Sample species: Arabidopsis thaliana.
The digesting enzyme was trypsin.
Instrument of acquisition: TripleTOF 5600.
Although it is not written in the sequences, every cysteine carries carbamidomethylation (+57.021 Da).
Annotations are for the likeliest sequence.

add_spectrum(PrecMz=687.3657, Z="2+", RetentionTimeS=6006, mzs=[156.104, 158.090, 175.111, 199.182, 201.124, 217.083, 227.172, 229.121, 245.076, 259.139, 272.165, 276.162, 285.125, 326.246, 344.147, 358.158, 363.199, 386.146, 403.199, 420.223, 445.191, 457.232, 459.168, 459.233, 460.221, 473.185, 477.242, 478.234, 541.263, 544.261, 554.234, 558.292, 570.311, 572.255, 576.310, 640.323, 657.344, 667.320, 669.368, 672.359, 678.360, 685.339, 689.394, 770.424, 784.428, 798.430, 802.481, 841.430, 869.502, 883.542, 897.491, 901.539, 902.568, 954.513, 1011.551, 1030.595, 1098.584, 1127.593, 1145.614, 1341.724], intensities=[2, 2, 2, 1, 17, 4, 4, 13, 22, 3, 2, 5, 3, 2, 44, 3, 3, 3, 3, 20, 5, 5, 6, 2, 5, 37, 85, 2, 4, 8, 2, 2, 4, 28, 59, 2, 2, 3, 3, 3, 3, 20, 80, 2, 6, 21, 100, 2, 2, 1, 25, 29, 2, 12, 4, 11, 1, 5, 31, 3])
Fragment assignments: y_2 = 276.162 | y_3 = 363.199 | y_4 = 420.223 | y_5 = 477.242 | y_6 = 576.310 | y_7 = 689.394 | y_8 = 802.481 | y_9 = 901.539 | y_10 = 1030.595 | y_11 = 1145.614 | b_2 = 229.121 | b_3 = 344.147 | b_4 = 473.185 | b_5 = 572.255 | b_6 = 685.339 | b_7 = 798.430 | b_8 = 897.491 | b_9 = 954.513 | b_10 = 1011.551 | b_11 = 1098.584 | y_1-NH3 = 158.090 | y_2-NH3 = 259.139 | y_4-NH3 = 403.199 | y_5-H2O = 459.233 | y_5-NH3 = 460.221 | y_6-H2O = 558.292 | y_7-NH3 = 672.359 | y_9-H2O = 883.542 | y_11-H2O = 1127.593 | b_6-H2O = 667.320 | a_2 = 201.124 | a_4 = 445.191 | a_5 = 544.261 | a_6 = 657.344 | a_8 = 869.502 | precursor-H2O(2+) = 678.360 | internal DE-CO = 217.083 | internal DE = 245.076 | internal VIL = 326.246 | internal IDEV = 457.232
Peptide: DIDEVILVGGSTR, 99%
Molecular formula: C58H100N16O22
Precursor error: -2.2 ppm
Share of listed intensity explained: 93%
Cleavages seen: 10 of 12
Observed mass: 1372.717 Da
Order not shown by the fragments: D1-I2, T12-R13